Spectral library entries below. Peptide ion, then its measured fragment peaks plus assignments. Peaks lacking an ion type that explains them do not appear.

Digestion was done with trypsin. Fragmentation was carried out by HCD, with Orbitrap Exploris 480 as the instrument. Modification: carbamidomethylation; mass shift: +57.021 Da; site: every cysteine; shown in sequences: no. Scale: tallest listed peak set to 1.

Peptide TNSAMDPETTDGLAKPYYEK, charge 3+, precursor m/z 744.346
129.102 1.000 "y1-18"
136.075 0.374 "imm. Y"
147.112 0.206 "y1"
216.097 0.448 "b2"
303.128 0.139 "b3"
357.134 0.130 "b4-17"
699.329 0.340 "y5"
806.397 0.840 "y14^2"
827.431 0.144 "y6"
863.916 0.287 "y15^2"
929.422 0.193 "y16^2"
999.451 0.344 "y18-18^2"
1008.467 0.180 "y18^2"
1068.587 0.157 "y9"
1284.664 0.128 "y11"
Confidence in the match: 98%